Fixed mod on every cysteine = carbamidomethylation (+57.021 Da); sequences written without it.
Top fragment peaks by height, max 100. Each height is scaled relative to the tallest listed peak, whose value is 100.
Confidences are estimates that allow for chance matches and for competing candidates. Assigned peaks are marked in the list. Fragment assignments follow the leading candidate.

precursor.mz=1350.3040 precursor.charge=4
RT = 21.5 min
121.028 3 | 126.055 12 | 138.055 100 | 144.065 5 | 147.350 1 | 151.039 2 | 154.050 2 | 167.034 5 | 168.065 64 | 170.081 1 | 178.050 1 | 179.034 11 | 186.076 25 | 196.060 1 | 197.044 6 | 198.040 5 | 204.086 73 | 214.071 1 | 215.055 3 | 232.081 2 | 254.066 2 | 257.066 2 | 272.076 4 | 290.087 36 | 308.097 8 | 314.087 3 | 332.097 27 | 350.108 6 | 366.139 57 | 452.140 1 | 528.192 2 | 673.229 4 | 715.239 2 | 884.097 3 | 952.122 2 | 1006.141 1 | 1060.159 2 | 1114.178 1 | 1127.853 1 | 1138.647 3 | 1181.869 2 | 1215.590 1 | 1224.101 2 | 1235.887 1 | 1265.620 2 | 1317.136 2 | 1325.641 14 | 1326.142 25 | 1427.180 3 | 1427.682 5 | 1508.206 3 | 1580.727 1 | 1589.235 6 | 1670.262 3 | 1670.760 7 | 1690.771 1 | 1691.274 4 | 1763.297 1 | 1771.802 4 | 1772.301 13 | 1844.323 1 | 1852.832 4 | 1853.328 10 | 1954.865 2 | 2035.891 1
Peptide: none found
Measured neutral mass: 5397.187 Da

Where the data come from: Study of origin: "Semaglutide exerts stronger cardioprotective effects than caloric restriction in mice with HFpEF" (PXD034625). The material is from Mus musculus. Proteins from plasma digested with trypsin, peptides fractionated offline (Dionex Ultimate 3000), separated by Easy-nLC 1200 and measured on Orbitrap Exploris 480 or Q Exactive HF; DDA library runs, DIA for samples. Conditions of this sample: material: blood plasma. Proteolytic enzyme: trypsin. Precursors were fragmented using HCD.